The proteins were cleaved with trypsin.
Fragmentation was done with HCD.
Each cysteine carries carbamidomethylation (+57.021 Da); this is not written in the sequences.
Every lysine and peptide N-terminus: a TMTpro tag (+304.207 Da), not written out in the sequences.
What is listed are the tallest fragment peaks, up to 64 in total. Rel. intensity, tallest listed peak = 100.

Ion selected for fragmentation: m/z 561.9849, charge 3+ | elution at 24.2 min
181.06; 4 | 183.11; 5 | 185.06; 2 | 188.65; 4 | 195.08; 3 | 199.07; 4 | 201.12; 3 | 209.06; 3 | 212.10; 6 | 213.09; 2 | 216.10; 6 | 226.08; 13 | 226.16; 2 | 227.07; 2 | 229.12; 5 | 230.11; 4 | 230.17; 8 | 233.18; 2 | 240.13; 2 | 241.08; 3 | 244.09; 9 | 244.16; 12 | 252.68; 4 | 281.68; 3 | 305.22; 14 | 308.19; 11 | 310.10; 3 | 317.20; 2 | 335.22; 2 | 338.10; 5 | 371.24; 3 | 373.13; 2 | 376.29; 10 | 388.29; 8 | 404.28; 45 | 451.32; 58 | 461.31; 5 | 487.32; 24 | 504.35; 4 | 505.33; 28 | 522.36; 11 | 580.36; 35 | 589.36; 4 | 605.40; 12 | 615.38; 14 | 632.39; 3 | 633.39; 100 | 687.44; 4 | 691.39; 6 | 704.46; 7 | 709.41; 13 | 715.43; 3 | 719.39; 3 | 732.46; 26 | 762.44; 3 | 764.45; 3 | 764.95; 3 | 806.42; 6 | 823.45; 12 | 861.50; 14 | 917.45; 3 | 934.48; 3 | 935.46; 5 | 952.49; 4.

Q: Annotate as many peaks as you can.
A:
201.12  VE-CO internal
212.10  TQ-H2O internal
216.10  EN-CO internal
226.08  EN-H2O internal
226.16  y1²⁺
229.12  VE internal
230.11  TQ internal
244.09  EN internal
281.68  y2-H2O²⁺
305.22  tag ion
373.13  ENE internal
376.29  a1
404.28  b1
451.32  y1
487.32  b2-H2O
505.33  b2
580.36  y2
605.40  a3
615.38  b3-H2O
633.39  b3
691.39  y3-H2O
704.46  a4
709.41  y3
715.43  b4-NH3
732.46  b4
806.42  y4-NH3
823.45  y4
861.50  b5
934.48  y5-H2O
935.46  y5-NH3
952.49  y5

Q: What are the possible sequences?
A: VTQVENEEK
Assignment confidence: near certain, 99%

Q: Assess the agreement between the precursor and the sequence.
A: Compared with the calculated m/z (561.9851), the error amounts to -0.4 ppm.

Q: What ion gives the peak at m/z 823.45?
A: The ion y4 gives the peak at m/z 823.45; it corresponds to the last 4 residues (NEEK), charge 1+.